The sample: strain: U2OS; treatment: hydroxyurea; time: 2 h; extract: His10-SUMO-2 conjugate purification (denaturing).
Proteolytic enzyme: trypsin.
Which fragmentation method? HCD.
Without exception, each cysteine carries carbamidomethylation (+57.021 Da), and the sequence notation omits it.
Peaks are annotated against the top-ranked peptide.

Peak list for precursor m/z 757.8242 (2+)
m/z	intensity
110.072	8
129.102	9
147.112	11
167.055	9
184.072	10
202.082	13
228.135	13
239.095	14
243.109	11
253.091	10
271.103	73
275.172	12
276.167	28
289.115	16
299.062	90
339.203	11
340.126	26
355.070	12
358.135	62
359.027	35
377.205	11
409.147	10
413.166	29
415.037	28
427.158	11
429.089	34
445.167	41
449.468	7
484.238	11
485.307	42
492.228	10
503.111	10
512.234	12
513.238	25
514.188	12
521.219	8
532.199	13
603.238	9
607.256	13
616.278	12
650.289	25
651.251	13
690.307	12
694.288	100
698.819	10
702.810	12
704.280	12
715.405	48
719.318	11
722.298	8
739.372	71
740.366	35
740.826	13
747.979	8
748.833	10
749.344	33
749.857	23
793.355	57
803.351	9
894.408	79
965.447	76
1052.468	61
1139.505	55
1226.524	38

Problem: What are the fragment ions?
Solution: 129.102 -> y1-H2O | 147.112 -> y1 | 184.072 -> b2-H2O | 202.082 -> b2 | 271.103 -> b3-H2O | 289.115 -> b3 | 358.135 -> b4-H2O | 377.205 -> y3 | 445.167 -> b5-H2O | 492.228 -> y4 | 532.199 -> b6-H2O | 603.238 -> b7-H2O | 607.256 -> y5 | 694.288 -> y6 | 698.819 -> y14-H2O++ | 704.280 -> b8-H2O | 722.298 -> b8 | 748.833 -> p-H2O++ | 793.355 -> y7 | 803.351 -> b9-H2O | 894.408 -> y8 | 965.447 -> y9 | 1052.468 -> y10 | 1139.505 -> y11 | 1226.524 -> y12

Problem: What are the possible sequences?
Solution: [+43.0058]-GTSSSSATVSDDTEK
Confidence: 0.99